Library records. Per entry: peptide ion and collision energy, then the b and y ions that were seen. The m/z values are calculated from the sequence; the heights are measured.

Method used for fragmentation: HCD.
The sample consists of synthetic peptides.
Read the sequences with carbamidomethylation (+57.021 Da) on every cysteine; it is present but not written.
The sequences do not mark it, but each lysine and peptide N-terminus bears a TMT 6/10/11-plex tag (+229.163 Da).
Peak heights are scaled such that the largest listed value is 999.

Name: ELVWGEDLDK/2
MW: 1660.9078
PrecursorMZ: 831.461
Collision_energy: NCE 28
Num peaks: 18
359.213 420 b1
376.276 999 y1
472.297 470 b2
491.303 110 y2
571.365 789 b3
604.387 410 y3
719.414 120 y4
757.445 270 b4
814.466 70 b5
848.456 70 y5
905.478 330 y6
943.509 80 b6
1058.536 200 b7
1091.557 350 y7
1171.620 30 b8
1190.625 110 y8
1286.647 230 b9
1303.710 80 y9

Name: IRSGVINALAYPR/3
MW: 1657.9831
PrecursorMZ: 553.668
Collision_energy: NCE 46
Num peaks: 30
175.119 410 y1
250.181 100 b2^2
272.172 380 y2
293.697 20 b3^2
322.208 160 b4^2
343.254 110 b1
371.742 140 b5^2
428.284 130 b6^2
435.235 150 y3
485.306 999 b7^2
499.355 20 b2
506.272 480 y4
520.824 689 b8^2
577.366 220 b9^2
586.387 10 b3
612.885 60 b10^2
619.356 220 y5
643.409 60 b4
690.393 180 y6
742.477 100 b5
742.943 20 b12^2
804.436 210 y7
855.561 30 b6
917.520 50 y8
969.604 80 b7
1040.641 70 b8
1073.610 20 y10
1153.725 10 b9
1160.642 50 y11
1224.763 10 b10

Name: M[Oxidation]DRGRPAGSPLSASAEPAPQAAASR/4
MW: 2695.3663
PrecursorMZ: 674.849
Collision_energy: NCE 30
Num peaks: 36
262.151 20 y2
333.188 40 y3
350.690 899 y7^2
386.209 40 y8^2
404.225 70 y4
434.735 350 y9^2
461.917 20 b11^3
475.262 180 y5
490.928 40 b12^3
492.233 10 b2
514.607 100 b13^3
515.277 40 b7^2
543.617 230 b14^3
567.296 190 b15^3
603.321 90 y6
610.311 969 b16^3
642.662 170 b17^3
657.326 20 y14^2
666.341 200 b18^3
692.372 30 b11^2
700.374 879 y7
735.888 50 b12^2
741.378 20 b20^3
765.057 10 b21^3
771.411 230 y8
805.910 110 y17^2
814.922 120 b14^2
841.425 20 b24^3
850.441 360 b15^2
868.464 999 y9
914.962 969 b16^2
958.509 10 b6
997.506 80 y10
999.007 350 b18^2
1068.543 30 y11
1155.575 20 y12

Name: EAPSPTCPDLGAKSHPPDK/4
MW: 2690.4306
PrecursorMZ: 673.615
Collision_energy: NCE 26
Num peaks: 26
343.208 999 y4^2
359.213 44 b1
376.276 67 y1
411.737 44 y5^2
430.250 67 b2
503.305 333 y10^3
573.998 422 y12^3
588.355 133 y3
614.335 266 b4
627.342 222 y13^3
633.882 44 y7^2
661.024 89 y14^3
669.684 400 b15^3
685.408 422 y4
693.375 133 y15^3
697.911 333 y9^2
702.035 67 b16^3
754.453 67 y10^2
754.737 67 y17^3
812.435 200 b6
860.493 599 y12^2
935.493 44 b14^2
940.509 67 y13^2
972.466 133 b7
1004.022 355 b15^2
1184.546 67 b9

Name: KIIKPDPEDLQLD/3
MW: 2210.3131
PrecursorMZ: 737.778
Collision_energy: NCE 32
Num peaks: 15
134.045 42 y1
247.129 167 y2
294.218 21 b1^2
350.760 21 b2^2
375.187 31 y3
407.302 42 b3^2
585.931 239 b4^2
587.428 21 b1
691.971 999 b6^2
805.018 52 b8^2
829.394 62 y7
862.532 239 b9^2
919.074 208 b10^2
983.103 281 b11^2
1041.474 10 y9

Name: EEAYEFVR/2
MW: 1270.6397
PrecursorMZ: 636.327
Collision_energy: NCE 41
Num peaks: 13
175.119 999 y1
274.187 110 y2
359.213 260 b1
421.256 330 y3
488.255 440 b2
550.298 60 y4
559.292 799 b3
713.362 60 y5
722.356 629 b4
784.399 230 y6
851.398 909 b5
913.441 190 y7
998.467 160 b6

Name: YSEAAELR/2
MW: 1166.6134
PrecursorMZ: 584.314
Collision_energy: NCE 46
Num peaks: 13
175.119 999 y1
288.203 849 y2
393.234 250 b1
417.246 30 y3
480.266 190 b2
488.283 40 y4
559.320 220 y5
609.308 749 b3
680.345 759 b4
688.362 50 y6
751.382 420 b5
775.394 130 y7
880.425 160 b6

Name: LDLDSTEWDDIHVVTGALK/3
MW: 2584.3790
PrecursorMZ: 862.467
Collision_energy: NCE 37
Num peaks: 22
343.254 261 b1
376.276 999 y1
458.281 261 b2
489.360 348 y2
527.335 130 y8^2
560.397 174 y3
571.365 87 b3
617.418 478 y4
686.392 261 b4
718.466 739 y5
773.424 130 b5
817.534 825 y6
835.399 434 b12^2
874.472 174 b6
884.933 130 b13^2
916.603 434 y7
934.467 87 b14^2
1003.515 521 b7
1053.662 130 y8
1304.621 130 b9
1419.648 695 b10
1532.732 348 b11

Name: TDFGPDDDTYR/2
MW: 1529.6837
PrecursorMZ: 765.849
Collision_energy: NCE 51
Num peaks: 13
175.119 849 y1
331.218 180 b1
338.182 160 y2
439.230 340 y3
446.245 999 b2
554.257 110 y4
593.313 170 b3
650.335 250 b4
669.284 50 y5
862.414 30 b6
938.385 10 y8
977.441 10 b7
1085.453 10 y9

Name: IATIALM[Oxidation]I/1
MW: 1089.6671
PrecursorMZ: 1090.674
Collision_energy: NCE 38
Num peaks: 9
279.137 40 y2
343.254 529 b1
392.221 10 y3
414.291 529 b2
515.339 999 b3
628.423 589 b4
699.460 859 b5
812.544 220 b6
959.580 20 b7